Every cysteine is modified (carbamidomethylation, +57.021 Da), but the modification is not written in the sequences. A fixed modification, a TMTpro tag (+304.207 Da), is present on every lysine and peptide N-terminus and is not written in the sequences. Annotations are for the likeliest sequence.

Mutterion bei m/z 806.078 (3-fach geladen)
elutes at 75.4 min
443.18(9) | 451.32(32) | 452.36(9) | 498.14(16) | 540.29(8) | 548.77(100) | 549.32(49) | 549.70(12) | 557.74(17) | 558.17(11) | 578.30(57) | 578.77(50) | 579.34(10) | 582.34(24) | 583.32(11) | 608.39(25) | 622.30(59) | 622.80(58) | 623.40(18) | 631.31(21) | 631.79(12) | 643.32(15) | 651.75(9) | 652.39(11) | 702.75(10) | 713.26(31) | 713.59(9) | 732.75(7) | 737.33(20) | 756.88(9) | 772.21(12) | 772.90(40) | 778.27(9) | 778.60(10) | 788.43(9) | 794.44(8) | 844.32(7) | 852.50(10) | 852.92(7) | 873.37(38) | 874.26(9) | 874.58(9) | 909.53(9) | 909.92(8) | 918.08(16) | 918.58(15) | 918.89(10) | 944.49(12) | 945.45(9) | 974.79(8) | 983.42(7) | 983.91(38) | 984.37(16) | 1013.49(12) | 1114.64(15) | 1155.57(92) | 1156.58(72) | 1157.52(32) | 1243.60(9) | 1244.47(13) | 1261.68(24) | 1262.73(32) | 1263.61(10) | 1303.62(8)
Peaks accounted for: 451.32 -> y1+ +K | 582.34 -> y2+ +M | 713.26 -> y3+ +M | 873.37 -> y4+ +C | 944.49 -> y5+ +A | 1155.57 -> y7+ +PN | 578.30 -> y7++ | 651.75 -> y8++ +F | 1013.49 -> b6+ | 1114.64 -> b7+ +T | 557.74 -> b7++ | 1261.68 -> b8+ +F | 631.31 -> b8++ | 772.90 -> b11++ +PNA | 852.50 -> b12++ +C | 918.08 -> b13++ +M | 983.91 -> b14++ +M | 548.77 -> b7-H2O++ | 1243.60 -> b8-H2O+ | 622.30 -> b8-H2O++ | 452.36 -> y1+ isotope | 583.32 -> y2+ isotope | 874.26 -> y4+ isotope | 945.45 -> y5+ isotope | 1156.58 -> y7+ isotope
Proposed peptide: HVQWSATFPNACMMK, 99%
Mods: only the fixed ones | Calculated mass: 2415.2147 Da | Share of listed intensity explained: 56% | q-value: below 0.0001 | Source protein: Probable subtilase-type protease inhibitor (sti, A0A291Q0S2) | Residues: 121-135 | Taxon: Streptomyces formicae | Neutral mass: 2415.212 Da

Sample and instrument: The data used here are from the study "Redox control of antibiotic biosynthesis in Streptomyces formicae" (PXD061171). The biological material was derived from Streptomyces formicae. Sample details: material: whole-cell biomass; medium: SFM agar; time: 5 days growth. Digestion of the proteins employed trypsin. Acquired on Orbitrap Eclipse with CID. Fragment tolerance: 0.5 m/z.